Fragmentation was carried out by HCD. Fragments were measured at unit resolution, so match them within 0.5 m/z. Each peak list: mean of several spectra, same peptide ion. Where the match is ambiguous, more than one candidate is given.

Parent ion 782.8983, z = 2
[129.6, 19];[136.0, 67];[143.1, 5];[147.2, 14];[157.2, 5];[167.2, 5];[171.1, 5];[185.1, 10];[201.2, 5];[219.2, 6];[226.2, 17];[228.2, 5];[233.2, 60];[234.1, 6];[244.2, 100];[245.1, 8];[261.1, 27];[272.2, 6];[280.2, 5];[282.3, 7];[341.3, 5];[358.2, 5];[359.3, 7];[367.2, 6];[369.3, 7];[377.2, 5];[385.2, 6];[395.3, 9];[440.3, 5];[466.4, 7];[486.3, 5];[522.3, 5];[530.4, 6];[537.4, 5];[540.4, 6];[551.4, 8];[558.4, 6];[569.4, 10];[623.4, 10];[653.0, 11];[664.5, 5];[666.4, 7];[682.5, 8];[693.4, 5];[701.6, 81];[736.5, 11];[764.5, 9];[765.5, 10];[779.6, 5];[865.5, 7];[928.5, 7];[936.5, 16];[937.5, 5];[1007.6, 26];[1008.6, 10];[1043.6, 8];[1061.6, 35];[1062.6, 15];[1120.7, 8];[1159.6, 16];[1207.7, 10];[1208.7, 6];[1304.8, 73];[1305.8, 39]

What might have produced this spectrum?
YPPSIAAELTYDPK
P(correct): 0.99

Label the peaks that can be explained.
244.2: y_2, 701.6: y_13^2, 1304.8: y_12, 233.2: a_2, 1305.8: y_12 isotope, 261.1: b_2, 1007.6: y_9, 226.2: y_2-H2O, 936.5: y_8, 147.2: y_1, 736.5: y_6, 653.0: y_12^2, 1207.7: y_11, 1008.6: y_9 isotope, 623.4: y_5, 682.5: b_7-H2O, 1120.7: y_10, 1043.6: b_10, 865.5: y_7, 359.3: y_3, 530.4: a_5, 558.4: b_5, 540.4: b_5-H2O, 1208.7: y_11 isotope, 522.3: y_4, 358.2: b_3, 937.5: y_8 isotope

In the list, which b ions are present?
b2, b3, b5 and b10.